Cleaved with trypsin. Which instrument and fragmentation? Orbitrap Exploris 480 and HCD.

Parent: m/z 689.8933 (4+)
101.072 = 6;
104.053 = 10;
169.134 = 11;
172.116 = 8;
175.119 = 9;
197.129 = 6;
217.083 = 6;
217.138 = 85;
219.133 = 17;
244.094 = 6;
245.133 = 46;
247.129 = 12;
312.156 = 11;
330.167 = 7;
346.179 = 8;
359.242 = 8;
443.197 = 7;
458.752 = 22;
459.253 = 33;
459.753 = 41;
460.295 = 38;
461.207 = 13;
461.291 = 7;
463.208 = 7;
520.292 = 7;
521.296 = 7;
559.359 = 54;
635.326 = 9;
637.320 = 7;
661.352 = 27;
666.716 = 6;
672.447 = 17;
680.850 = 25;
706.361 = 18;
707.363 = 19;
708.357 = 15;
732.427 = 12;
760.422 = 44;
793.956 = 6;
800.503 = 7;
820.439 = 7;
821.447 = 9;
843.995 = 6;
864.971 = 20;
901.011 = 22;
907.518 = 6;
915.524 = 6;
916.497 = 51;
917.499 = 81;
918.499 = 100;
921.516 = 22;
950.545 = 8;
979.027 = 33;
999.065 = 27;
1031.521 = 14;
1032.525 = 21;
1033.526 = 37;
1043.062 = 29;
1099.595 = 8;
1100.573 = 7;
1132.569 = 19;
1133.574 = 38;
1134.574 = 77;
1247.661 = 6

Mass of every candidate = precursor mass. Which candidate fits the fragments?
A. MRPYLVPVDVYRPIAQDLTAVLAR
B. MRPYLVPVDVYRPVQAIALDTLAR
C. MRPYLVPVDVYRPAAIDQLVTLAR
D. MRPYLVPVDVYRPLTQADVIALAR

Answer: C

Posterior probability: 0.99
Labelled peaks:
  101.072 Imm-Q
  104.053 Imm-M
  175.119 y1+
  312.156 int. PVD
  359.242 y3+
  460.295 y4+
  559.359 y5+
  661.352 b5+
  672.447 y6+
  732.427 a6+
  760.422 b6+
  793.956 y14++
  800.503 y7+
  820.439 b14-H2O++
  864.971 b15++
  901.011 y16++
  915.524 y8+
  921.516 b16++
  950.545 y17++
  979.027 b17++
  999.065 y18++
  1043.062 b18++
  1099.595 b19++
  1247.661 b22-NH3++
Further peaks fit a co-eluting peptide: MLTDPIADMLTR [z=2] - b2+ 245.133, b3+ 346.179, b4+ 461.207, y4+ 520.292, y5+ 635.326, y6+ 706.361, y8+ 916.497, y9+ 1031.521, y10+ 1132.569